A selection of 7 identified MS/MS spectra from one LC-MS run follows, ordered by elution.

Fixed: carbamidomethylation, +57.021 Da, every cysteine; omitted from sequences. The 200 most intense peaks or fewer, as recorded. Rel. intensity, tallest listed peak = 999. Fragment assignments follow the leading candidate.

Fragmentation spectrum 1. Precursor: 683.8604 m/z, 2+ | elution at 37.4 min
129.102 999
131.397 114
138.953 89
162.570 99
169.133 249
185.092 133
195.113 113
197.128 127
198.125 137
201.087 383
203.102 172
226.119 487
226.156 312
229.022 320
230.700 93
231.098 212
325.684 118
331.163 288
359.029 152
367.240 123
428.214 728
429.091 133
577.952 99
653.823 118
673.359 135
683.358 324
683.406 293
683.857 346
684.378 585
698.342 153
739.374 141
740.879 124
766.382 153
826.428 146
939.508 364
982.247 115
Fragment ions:
y3 +PQS: 331.163
y4 +P: 428.214
b7: 826.428
b8 +L: 939.508
parent^2: 683.857
Hits:
1. KICSLHSLPPQS | 0.90

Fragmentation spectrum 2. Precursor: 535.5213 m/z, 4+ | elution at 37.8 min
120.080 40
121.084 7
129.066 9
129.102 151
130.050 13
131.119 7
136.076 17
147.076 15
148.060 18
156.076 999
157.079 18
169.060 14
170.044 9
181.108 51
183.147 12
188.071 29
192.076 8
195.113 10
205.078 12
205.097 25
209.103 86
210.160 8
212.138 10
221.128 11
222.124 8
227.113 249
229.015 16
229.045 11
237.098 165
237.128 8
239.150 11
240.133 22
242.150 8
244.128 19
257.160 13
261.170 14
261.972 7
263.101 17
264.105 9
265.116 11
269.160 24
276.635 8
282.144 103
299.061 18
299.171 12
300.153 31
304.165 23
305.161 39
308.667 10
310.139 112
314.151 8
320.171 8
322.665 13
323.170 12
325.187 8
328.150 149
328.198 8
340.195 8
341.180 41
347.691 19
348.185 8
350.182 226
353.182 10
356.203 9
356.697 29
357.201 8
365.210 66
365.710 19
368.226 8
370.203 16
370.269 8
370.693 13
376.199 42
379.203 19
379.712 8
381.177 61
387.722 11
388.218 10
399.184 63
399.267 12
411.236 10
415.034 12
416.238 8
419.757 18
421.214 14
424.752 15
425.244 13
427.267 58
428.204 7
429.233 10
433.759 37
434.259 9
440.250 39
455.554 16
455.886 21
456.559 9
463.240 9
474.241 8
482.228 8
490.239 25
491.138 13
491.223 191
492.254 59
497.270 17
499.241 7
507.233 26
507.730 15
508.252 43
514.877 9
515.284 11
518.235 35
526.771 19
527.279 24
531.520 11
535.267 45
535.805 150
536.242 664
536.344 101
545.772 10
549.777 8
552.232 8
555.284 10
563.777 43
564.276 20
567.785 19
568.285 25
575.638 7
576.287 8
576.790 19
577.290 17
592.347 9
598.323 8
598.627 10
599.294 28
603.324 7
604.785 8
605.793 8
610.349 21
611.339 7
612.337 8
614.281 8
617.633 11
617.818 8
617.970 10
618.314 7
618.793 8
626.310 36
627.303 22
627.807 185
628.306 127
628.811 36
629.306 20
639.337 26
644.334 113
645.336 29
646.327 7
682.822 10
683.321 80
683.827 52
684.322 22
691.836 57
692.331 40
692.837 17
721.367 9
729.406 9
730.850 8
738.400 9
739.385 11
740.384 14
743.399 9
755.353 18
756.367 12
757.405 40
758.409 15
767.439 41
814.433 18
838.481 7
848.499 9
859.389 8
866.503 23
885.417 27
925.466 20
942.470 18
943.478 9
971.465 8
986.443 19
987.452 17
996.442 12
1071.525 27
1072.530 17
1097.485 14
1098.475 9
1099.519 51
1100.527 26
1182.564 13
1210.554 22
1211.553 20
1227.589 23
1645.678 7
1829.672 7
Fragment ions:
y1 +H: 156.076
y2 +L: 269.160
y3 +T: 370.203
y5 +DE: 614.281
y9^2: 507.233
y10^2 +L: 563.777
y11^2 +A: 599.294
y12^2 +G: 627.807
y13^2 +Q: 691.836
b2^2 +KK: 129.102
b4 +EE: 515.284
b5^2 +E: 322.665
b6 +L: 757.405
b6^2: 379.203
y9-17: 996.442
y12-18^2: 618.793
y13-18^2: 682.822
y13-17^2: 683.321
b3-18: 368.226
b4-18: 497.270
b5-18: 626.310
b5-17: 627.303
b5-17^2: 314.151
b6-17: 740.384
b6-17^2: 370.693
b8-17: 925.466
b8-17^2: 463.240
int. GAL: 242.150
int. LQG: 299.171
y1 isotope: 157.079
y9^2 isotope: 507.730
y10^2 isotope: 564.276
y12^2 isotope: 628.306
y12^2 2nd isotope: 628.811
y13-17^2 isotope: 683.827
y13-17^2 2nd isotope: 684.322
b6 isotope: 758.409
Hits:
1. KKEEELQGALARGDDETLH | 0.99
Likely also present: KQAVPDKVW [z=2] - y1 205.097, b2 257.160, y2 304.165, b3 328.198, b4 427.267, y5 644.334, b7 767.439, b8 866.503

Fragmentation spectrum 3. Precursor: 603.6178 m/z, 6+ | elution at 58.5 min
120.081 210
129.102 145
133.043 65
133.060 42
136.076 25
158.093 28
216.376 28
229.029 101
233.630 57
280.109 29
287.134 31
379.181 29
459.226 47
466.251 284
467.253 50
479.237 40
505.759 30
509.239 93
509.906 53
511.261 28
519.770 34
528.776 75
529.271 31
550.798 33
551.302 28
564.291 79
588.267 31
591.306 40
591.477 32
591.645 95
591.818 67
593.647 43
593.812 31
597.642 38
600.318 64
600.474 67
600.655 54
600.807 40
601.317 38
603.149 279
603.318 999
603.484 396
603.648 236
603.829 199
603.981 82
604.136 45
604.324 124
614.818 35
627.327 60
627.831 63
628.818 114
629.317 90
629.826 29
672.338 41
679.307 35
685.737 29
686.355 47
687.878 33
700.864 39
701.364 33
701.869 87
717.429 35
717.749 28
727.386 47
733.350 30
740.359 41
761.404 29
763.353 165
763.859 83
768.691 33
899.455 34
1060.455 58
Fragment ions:
y4: 466.251
y4^2: 233.630
y11^2: 679.307
y13^2 +PA: 763.353
y13^3: 509.239
b6^2: 379.181
b8^2 +LS: 479.237
b9^2 +V: 528.776
b10^2 +A: 564.291
b11^2 +E: 628.818
b9-18^2: 519.770
int. TNA: 287.134
immonium F: 120.081
immonium C(cam): 133.043
immonium Y: 136.076
y4 isotope: 467.253
b11^2 isotope: 629.317
y13^2 isotope: 763.859
Hits:
1. KAYHEQLSVAEITNACFEPANQM[Oxidation]VKCDPRHG | 0.90

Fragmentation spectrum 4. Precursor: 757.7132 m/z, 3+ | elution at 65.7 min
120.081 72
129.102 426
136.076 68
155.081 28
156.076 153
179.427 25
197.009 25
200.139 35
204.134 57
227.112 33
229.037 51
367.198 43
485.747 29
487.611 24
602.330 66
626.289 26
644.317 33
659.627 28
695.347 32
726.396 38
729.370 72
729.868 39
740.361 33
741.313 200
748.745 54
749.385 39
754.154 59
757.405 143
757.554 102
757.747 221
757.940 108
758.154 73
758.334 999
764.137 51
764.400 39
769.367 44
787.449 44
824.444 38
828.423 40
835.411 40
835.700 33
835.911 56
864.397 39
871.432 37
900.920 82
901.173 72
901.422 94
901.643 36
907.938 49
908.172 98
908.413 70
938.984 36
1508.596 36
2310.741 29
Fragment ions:
y2 +KG: 204.134
y3 +Y: 367.198
y7: 769.367
y13^2: 729.370
y15^2 +PD: 835.411
y16^2 +M: 900.920
b2 +KA: 200.139
b6: 602.330
b9 +PDG: 871.432
b13^2: 695.347
immonium F: 120.081
immonium Y: 136.076
y13^2 isotope: 729.868
y15^2 isotope: 835.911
y16^2 isotope: 901.422
Hits:
1. KATAVMPDGQFKDISLSDYKG | 0.90

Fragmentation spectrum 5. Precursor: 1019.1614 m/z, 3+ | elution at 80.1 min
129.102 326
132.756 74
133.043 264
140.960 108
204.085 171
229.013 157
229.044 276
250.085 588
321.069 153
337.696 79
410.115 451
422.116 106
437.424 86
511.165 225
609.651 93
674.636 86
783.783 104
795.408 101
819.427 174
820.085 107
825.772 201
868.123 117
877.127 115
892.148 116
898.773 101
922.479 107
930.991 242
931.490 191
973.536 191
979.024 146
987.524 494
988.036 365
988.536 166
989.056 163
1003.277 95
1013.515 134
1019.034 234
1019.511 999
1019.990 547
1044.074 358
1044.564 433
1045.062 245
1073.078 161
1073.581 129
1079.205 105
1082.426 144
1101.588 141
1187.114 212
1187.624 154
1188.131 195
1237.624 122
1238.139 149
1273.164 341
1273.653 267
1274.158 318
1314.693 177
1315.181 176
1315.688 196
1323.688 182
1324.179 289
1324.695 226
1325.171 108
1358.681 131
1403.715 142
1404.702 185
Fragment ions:
y2 +CA: 250.085
y3 +C: 410.115
y4 +T: 511.165
y11: 1082.426
b17^2: 930.991
b18^2 +I: 987.524
b19^2 +I: 1044.074
b23^2: 1187.114
b24^2 +T: 1237.624
b25^2 +A: 1273.164
b26^2 +T: 1323.688
b27^2 +C: 1403.715
b17-17^2: 922.479
b18-17^2: 979.024
b26-18^2: 1314.693
int. CC: 321.069
int. TCC: 422.116
immonium C(cam): 133.043
b17^2 isotope: 931.490
b23^2 isotope: 1187.624
b23^2 2nd isotope: 1188.131
b26^2 isotope: 1324.179
Hits:
1. KALMDEVVKATSRGCITIIGGGDTATCCA | 0.90

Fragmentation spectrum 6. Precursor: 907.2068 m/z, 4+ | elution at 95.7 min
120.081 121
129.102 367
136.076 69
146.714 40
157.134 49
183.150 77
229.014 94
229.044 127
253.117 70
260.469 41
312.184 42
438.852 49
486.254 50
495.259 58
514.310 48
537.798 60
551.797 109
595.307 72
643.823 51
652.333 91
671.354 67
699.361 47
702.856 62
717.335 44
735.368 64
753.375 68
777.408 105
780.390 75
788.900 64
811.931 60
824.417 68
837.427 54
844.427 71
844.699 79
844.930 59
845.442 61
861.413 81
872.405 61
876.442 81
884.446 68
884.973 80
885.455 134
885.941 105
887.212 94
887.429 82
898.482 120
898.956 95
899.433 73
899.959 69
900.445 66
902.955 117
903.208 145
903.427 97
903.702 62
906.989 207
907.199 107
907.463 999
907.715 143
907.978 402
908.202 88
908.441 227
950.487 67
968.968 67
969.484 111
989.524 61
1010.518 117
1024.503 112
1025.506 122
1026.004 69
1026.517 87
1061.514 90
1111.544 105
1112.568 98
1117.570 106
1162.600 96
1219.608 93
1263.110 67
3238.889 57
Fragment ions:
y2 +YA: 253.117
y7: 887.429
y8 +H: 1024.503
y16^2: 968.968
y17^2 +I: 1025.506
y19^2 +TA: 1111.544
b8^2: 495.259
b9^2 +L: 551.797
b10^2 +S: 595.307
b11^2 +N: 652.333
b12^2 +T: 702.856
b13^2 +T: 753.375
b14^2 +A: 788.900
b15^2 +I: 845.442
y13-18^2: 824.417
b8-18^2: 486.254
b11-17^2: 643.823
b14-17^2: 780.390
parent-17^4: 902.955
parent^4: 907.199
immonium F: 120.081
immonium Y: 136.076
parent-17^4 isotope: 903.208
y17^2 isotope: 1026.004
Hits:
1. KVQRAVCM[Oxidation]LSNTTAIAEAWARLDHKFDLMYA | 0.90

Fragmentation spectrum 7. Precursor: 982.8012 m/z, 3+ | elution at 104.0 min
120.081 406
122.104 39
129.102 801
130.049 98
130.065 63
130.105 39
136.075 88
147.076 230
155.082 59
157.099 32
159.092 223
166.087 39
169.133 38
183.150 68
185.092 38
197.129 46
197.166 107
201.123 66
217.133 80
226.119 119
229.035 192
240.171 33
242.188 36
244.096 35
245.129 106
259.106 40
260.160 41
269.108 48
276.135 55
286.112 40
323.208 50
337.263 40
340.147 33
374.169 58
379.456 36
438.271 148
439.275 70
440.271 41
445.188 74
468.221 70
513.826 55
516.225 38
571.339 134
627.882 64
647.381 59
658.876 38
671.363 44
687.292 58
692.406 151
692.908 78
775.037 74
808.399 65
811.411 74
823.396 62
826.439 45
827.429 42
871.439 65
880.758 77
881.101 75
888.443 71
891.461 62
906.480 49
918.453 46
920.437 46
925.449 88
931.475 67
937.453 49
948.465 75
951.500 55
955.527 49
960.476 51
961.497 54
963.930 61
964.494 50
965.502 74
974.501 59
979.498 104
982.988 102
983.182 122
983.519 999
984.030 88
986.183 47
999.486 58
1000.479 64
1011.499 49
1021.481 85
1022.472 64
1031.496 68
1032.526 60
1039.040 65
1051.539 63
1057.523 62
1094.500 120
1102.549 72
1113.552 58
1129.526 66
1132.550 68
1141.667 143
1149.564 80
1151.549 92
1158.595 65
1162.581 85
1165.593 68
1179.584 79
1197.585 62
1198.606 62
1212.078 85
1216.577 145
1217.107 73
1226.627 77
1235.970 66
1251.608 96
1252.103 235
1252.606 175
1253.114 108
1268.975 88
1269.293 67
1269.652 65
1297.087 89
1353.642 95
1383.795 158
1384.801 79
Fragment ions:
y4: 445.188
y5 +A: 516.225
y17^2: 963.930
b2 +KL: 242.188
b7: 906.480
b9 +NE: 1149.564
b11 +FG: 1353.642
b15^2: 937.453
b21^2: 1251.608
b3-18: 337.263
b3-18^2: 169.133
b9-17: 1132.550
immonium F: 120.081
immonium Y: 136.075
immonium W: 159.092
b21^2 isotope: 1252.103
b21^2 2nd isotope: 1252.606
b21^2 3rd isotope: 1253.114
Hits:
1. KLISWYDNEFGYSNRVVDLMAHMAS | 0.90

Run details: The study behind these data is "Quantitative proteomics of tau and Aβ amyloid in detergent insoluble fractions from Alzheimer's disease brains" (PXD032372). Source organism: Homo sapiens. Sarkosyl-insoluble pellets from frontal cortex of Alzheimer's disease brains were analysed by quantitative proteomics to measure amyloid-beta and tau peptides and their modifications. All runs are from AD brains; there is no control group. The sample: material: frontal cortex; clinical group: Alzheimer's disease. Protease: Lys-N. Peptides were fragmented with HCD and the spectra were recorded on Orbitrap Eclipse.